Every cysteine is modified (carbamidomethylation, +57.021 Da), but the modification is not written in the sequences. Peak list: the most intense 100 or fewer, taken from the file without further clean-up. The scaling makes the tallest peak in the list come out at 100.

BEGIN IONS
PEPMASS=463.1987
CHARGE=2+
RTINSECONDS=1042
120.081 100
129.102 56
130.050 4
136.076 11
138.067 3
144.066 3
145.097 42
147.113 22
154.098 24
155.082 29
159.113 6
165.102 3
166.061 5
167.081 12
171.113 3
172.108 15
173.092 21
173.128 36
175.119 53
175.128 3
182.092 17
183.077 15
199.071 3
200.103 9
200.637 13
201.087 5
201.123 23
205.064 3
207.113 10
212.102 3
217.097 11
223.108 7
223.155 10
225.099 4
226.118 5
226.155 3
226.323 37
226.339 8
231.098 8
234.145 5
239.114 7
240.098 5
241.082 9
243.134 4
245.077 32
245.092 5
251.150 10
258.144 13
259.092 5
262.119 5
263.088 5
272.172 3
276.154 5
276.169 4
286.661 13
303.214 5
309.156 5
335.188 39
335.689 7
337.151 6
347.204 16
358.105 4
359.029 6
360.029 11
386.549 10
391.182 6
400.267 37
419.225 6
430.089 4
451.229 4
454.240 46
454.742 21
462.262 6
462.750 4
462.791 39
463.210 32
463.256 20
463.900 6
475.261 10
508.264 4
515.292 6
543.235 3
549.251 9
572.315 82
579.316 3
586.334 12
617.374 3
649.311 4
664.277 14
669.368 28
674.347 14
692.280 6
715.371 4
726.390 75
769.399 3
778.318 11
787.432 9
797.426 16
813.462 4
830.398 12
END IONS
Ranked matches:
* FNDGTDEK, 90%
PTMs: none | Formula: C38H56N10O17 | Share of listed intensity explained: 17% | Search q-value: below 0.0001 | Neutral mass: 924.383 Da | Order taken from the database: G4-T5
Explained peaks: immonium F 120.081, y_1-H2O 129.102, y_1 147.113, b_2-NH3 245.092, y_2-H2O 258.144, b_2 262.119, y_2 276.154, y_3 391.182, y_5 549.251, y_6 664.277, y_7 778.318
Likely co-fragmented peptide: QAGPPQATR, charge 2, m/z 463.25; its peaks: y_1 175.119, b_2 200.103, y_3 347.204, b_5 451.229, y_4 475.261, y_5 572.315, y_6 669.368, y_7 726.390, y_8 797.426

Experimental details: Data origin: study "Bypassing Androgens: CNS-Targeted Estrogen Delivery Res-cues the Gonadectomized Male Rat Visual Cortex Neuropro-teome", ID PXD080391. Source organism: Rattus norvegicus. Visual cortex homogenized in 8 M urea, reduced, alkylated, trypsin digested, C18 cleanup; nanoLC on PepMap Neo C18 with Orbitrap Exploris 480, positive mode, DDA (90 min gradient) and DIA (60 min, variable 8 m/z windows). Conditions of this sample: strain: Brown Norway; material: visual cortex; treatment: orchiectomy. Digest: trypsin. The measurements were made on Orbitrap Exploris 480.